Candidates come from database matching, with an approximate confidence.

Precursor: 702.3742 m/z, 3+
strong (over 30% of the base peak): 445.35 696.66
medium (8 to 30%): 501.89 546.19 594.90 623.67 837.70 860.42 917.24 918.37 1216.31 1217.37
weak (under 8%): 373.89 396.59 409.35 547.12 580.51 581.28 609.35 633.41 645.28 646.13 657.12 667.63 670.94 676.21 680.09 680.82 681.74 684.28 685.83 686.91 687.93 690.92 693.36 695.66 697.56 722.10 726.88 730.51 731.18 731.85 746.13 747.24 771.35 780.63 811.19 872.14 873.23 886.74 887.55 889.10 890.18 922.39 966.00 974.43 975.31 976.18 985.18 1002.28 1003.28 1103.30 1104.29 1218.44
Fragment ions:
* 546.19 = y5
* 645.28 = y6
* 917.24 = y9
* 1103.30 = y10
* 1216.31 = y11
* 445.35 = b5²⁺
* 1002.28 = b6
* 501.89 = b6²⁺
* 594.90 = b7²⁺
* 623.67 = b8²⁺
* 837.70 = b12²⁺
* 922.39 = b14²⁺
* 966.00 = b15²⁺
* 860.42 = y15²⁺ or y8
* 696.66 = precursor-H2O³⁺
* 547.12 = y5+i
* 646.13 = y6+i
* 1003.28 = b6+i
Interpretation: [+229.1629]-RPQYDIWGNTVNVASR, confident
Modifications: a TMT 6/10/11-plex tag on the N-terminus
Molecular formula: C90[13C]4H146N27[15N]O27
Precursor error: -0.4 ppm
Explained intensity: 57%
Backbone bonds with an ion: 9 of 15
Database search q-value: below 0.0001
Protein match: Adenylate cyclase type 1 (Adcy1, O88444)
Position in protein: 992-1007
Precursor neutral mass: 2104.101 Da
Residues whose order the peaks leave open: R1-D5, N9-T10, V13-A14

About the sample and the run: The biological material was derived from Mus musculus. The proteins were cleaved with trypsin. The peptide ions were fragmented by CID. Fragment m/z values are accurate only to about 0.5.